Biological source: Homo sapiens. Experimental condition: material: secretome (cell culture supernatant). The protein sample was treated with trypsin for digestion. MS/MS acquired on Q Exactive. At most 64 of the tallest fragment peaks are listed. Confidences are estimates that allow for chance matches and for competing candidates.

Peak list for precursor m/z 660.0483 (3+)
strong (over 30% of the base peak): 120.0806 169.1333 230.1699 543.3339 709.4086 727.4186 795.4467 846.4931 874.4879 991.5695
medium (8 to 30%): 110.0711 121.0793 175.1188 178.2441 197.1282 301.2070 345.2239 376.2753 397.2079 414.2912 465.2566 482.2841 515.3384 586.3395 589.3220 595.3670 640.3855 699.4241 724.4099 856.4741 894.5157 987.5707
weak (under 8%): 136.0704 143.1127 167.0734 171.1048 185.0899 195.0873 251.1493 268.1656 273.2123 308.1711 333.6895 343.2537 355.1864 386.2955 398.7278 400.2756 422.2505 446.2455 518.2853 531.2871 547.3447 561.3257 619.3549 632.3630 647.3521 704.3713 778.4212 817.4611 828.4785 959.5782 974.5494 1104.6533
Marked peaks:
mz,ion
991.5695,y9
120.0806,imm F
543.3339,b3
727.4186,b5
709.4086,b5-H2O
795.4467,y7
874.4879,b6
169.1333,internal-PV-CO
846.4931,a6
230.1699,whole tag
414.2912,b2
301.2070,b1
110.0711,imm H
894.5157,y8
595.3670,y5
699.4241,a5
482.2841,y4
345.2239,y3
987.5707,b7
175.1188,y1
724.4099,y6
197.1282,internal-PV
515.3384,a3
397.2079,internal-PVAE
856.4741,b6-H2O
465.2566,y4-NH3
640.3855,b4
268.1656,internal-PVA
273.2123,a1
974.5494,y9-NH3
195.0873,internal-HG
308.1711,internal-LHG
386.2955,a2
647.3521,internal-PVAELH
959.5782,a7
1104.6533,y10
778.4212,y7-NH3
251.1493,internal-LH
817.4611,b13 2+
Match: (tmt)-ALEPSFLPVAELHGLR (99%)
Molecular formula: C89[13C]4H149N22[15N]O24
Monoisotopic mass: 1977.1250 Da
Source protein: Genetic suppressor element 1 (GSE1, Q14687)
Position in protein: 403-418
Protein's organism: Homo sapiens
Residues the ladder does not order: G14-L15